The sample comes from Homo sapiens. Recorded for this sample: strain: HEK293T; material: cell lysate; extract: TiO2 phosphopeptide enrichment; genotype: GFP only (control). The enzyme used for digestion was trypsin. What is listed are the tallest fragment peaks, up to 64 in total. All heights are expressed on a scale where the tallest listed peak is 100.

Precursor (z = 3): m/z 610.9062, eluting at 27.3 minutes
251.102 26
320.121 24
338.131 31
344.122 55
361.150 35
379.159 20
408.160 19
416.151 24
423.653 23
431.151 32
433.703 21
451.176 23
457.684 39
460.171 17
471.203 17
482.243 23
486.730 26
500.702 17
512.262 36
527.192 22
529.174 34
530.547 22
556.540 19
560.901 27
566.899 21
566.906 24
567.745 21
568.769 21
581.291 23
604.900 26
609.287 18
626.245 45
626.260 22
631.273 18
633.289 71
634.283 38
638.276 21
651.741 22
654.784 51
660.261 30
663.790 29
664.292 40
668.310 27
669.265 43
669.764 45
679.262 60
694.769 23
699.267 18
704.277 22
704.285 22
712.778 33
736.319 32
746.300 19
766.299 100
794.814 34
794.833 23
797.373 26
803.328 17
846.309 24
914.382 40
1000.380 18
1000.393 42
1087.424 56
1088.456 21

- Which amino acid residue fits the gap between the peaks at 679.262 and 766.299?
  Gap 87.037: serine (S), residue mass 87.032.

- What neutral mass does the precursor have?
  1829.697 Da, from (m/z − 1.00728) × 3.

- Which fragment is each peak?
  512.262 y4 | 679.262 y5 | 766.299 y6 | 1000.393 y8 | 500.702 y8^2 | 1087.424 y9 | 669.265 y11^2 | 712.778 y12^2 | 581.291 y5-H3PO4 | 668.310 y6-H3PO4 | 660.261 y11-H2O^2 | 663.790 y12-H3PO4^2 | 379.159 a3 | 604.900 precursor-H2O^3 | 320.121 int(YSS-H2O) | 338.131 int(YSS) | 664.292 y12-H3PO4^2 M+1 | 669.764 y11^2 M+1

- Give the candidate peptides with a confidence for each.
  ENYSSYSSFSS[Phospho]PHMK, confident, 98%